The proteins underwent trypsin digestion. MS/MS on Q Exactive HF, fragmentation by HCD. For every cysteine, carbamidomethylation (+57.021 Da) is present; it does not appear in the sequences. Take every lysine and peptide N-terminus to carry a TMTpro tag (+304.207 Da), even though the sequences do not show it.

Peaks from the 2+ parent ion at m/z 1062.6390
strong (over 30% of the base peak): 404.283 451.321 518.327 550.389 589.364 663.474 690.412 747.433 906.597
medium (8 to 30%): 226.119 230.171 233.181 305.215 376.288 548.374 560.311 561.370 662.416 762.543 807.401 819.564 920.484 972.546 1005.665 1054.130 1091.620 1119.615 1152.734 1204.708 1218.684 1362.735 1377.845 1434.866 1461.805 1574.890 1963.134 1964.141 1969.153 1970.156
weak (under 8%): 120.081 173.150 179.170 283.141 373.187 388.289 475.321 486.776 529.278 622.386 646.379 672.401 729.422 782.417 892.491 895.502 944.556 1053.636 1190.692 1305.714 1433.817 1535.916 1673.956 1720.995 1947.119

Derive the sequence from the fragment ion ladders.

The precursor is at m/z 1062.6390, its charge is 2+, and its neutral mass is 2123.263 Da.

y ladder, starting at 19.018 for water plus a proton, read from the C-terminus:
y1 451.321: +432.303 = K(+304.21)
y2 550.389: +99.068 = V
y3 663.474: +113.085 = L/I
y4 762.543: +99.069 = V
y5 819.564: +57.021 = G
y6 906.597: +87.033 = S
y7 1005.665: +99.068 = V
y8 1152.734: +147.069 = F
y10 1377.845: +225.111 = possibly P + Q (order not shown)
y11 1434.866: +57.021 = G
y12 1535.916: +101.050 = T
y14 1720.995: +185.079 = possibly A + N, or G + Q (order not shown)
Whole peptide (MH+) minus the last y ion: 403.28 = V with the terminal +304.21

From the N-terminus, the b series, with one proton (1.007) as its origin:
b1 404.283: +403.276 = V with the terminal +304.21
b2 518.327: +114.044 = N
b3 589.364: +71.037 = A
b4 690.412: +101.048 = T
b5 747.433: +57.021 = G
b7 972.546: +225.113 = possibly P + Q (order not shown)
b8 1119.615: +147.069 = F
b9 1218.684: +99.069 = V
b10 1305.714: +87.030 = S
b11 1362.735: +57.021 = G
b12 1461.805: +99.070 = V
b13 1574.890: +113.085 = L/I
b14 1673.956: +99.066 = V
(MH+ - H2O) less the final b ion: 432.30 = K(+304.21)

Sequence with mass gaps: VNATG[gap 225.113]FVSGVLVK. I and L are not distinguished.

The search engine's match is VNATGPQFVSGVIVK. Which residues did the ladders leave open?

Gap 225.113 -> PQ (225.111)
Total: 2123.260 Da calculated, 2123.263 Da from the precursor.

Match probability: 99%
Peak assignments: 120.08 immonium F, 226.12 int PQ, 283.14 int GPQ, 305.22 whole tag, 373.19 int PQF, 376.29 a1, 404.28 b1, 451.32 y1, 518.33 b2, 550.39 y2, 561.37 a3, 589.36 b3, 662.42 a4, 663.47 y3, 672.40 b4-H2O, 690.41 b4, 729.42 b5-H2O, 747.43 b5, 762.54 y4, 819.56 y5, 906.60 y6, 944.56 a7, 972.55 b7, 1005.67 y7, 1053.64 parent-H2O²⁺, 1054.13 parent-NH3²⁺, 1091.62 a8, 1119.62 b8, 1152.73 y8, 1190.69 a9, 1218.68 b9, 1305.71 b10, 1362.74 b11, 1377.85 y10, 1433.82 a12, 1434.87 y11, 1461.81 b12, 1535.92 y12, 1574.89 b13, 1673.96 b14, 1721.00 y14